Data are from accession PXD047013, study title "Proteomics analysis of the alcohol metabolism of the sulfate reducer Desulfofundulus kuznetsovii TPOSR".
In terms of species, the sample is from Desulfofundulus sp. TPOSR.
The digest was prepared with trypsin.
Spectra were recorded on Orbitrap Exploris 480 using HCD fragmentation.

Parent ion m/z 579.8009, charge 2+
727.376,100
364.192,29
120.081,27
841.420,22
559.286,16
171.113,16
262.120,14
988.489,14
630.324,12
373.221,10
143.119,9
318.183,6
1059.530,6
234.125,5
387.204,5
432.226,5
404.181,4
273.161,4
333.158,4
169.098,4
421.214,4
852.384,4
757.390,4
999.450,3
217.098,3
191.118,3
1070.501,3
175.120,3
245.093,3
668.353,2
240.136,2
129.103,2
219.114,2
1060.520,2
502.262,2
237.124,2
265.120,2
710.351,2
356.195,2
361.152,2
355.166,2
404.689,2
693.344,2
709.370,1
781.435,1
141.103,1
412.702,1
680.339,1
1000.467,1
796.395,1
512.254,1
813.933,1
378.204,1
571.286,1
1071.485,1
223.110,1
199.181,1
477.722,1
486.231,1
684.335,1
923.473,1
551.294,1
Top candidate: VAFNPAGEPTR
Conf.: secure, 99%
PTMs: none
Molecular formula: C51H79N15O16
Precursor mass error: +3.7 ppm
Bond coverage: 9 of 10
Source protein: Glycine--tRNA ligase beta subunit (glyS, A0A1M6A5V4)
Observed mass: 1157.587 Da
Fragment matches:
120.081 → immonium F
141.103 → int(PA-CO)
143.119 → a2
169.098 → int(PA)
171.113 → b2
175.120 → y1
191.118 → int(AF-CO)
219.114 → int(AF)
234.125 → int(FN-CO)
262.120 → int(FN)
318.183 → b3
333.158 → int(AFN)
356.195 → y3-NH3
364.192 → y7^2
373.221 → y3
412.702 → y8-NH3^2
421.214 → y8^2
432.226 → b4
486.231 → y9-NH3^2
502.262 → y4
512.254 → b5-NH3
559.286 → y5
571.286 → prec-NH3^2
630.324 → y6
709.370 → y7-H2O
710.351 → y7-NH3
727.376 → y7
841.420 → y8
988.489 → y9
1059.530 → y10